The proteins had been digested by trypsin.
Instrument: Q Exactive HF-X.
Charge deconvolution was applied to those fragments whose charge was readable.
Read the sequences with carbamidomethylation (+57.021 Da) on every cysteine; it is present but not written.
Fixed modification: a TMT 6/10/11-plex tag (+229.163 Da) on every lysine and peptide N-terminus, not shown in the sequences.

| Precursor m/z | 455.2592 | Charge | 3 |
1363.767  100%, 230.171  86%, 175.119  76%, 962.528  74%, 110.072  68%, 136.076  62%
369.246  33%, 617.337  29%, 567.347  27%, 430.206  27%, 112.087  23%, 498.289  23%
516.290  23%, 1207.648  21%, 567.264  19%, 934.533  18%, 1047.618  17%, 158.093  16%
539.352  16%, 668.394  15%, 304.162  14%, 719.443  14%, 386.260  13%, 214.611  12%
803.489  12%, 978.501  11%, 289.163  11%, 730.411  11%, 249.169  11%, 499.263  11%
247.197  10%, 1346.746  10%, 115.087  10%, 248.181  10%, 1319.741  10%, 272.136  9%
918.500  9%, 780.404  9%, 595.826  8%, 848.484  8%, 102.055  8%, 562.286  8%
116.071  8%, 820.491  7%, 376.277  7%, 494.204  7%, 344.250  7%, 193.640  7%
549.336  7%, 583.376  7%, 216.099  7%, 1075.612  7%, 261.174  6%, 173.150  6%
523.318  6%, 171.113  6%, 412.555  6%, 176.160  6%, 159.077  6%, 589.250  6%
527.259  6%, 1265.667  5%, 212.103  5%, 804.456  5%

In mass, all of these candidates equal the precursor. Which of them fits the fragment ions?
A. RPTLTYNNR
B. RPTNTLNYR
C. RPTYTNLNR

RPTYTNLNR, listed as C.

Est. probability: 99%
Assignments: 1363.767 prec; 230.171 tag ion; 175.119 y1; 962.528 b6; 136.076 immonium Y; 617.337 y5; 567.347 b3-NH3; 112.087 immonium R-NH3; 516.290 y4; 934.533 a6; 1047.618 a7; 158.093 y1-NH3; 978.501 y8; 289.163 y2; 730.411 b4-NH3; 499.263 y4-NH3; 272.136 y2-NH3; 780.404 y6; 848.484 b5; 820.491 a5; 193.640 b1 2+; 1075.612 b7